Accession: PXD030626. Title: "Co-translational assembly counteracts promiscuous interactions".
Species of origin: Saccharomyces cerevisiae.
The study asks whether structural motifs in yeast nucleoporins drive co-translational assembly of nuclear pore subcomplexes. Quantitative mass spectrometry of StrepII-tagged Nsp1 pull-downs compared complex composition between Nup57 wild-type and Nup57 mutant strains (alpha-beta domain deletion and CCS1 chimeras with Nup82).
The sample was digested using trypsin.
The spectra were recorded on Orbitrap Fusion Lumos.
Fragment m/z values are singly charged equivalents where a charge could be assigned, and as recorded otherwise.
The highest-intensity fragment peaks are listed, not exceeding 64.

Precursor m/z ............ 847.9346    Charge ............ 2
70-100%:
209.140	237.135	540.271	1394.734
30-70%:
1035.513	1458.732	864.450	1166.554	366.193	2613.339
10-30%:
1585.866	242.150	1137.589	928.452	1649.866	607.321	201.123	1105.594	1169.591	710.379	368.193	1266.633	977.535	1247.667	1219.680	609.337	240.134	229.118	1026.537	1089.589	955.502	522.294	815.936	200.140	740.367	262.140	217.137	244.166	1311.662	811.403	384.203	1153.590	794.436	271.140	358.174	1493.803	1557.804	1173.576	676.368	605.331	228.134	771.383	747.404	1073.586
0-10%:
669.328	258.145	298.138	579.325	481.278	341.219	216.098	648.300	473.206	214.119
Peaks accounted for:
209.140 → a(2)+
237.135 → b(2)+
1394.734 → y(13)-CH4SO+
1035.513 → y(9)-NH3+
1458.732 → y(13)+
366.193 → b(3)-H2O+
1247.667 → y(12)-CH4SO+
1026.537 → b(10)+
1089.589 → y(10)-CH4SO+
955.502 → b(9)+
522.294 → y(4)+
815.936 → p-CH4SO++
740.367 → y(6)+
262.140 → y(2)+
1311.662 → y(12)+
811.403 → y(7)+
384.203 → b(3)+
1153.590 → y(10)+
1493.803 → y(14)-CH4SO+
1557.804 → y(14)+
1173.576 → b(11)+
676.368 → y(6)-CH4SO+
605.331 → y(5)-CH4SO+
771.383 → b(7)+
747.404 → y(7)-CH4SO+
669.328 → y(5)+
Peptide candidates:
1. HVFSATQLAAM(+15.99)FIDK | firm, 99%
Theoretical neutral mass: 1693.8498 Da; Error: +2.9 ppm; Explained intensity: 47%; Bond coverage: 10 of 14; Species: Saccharomyces cerevisiae; Order taken from the database: S4-A5, T6-Q7, F12-I13, D14-K15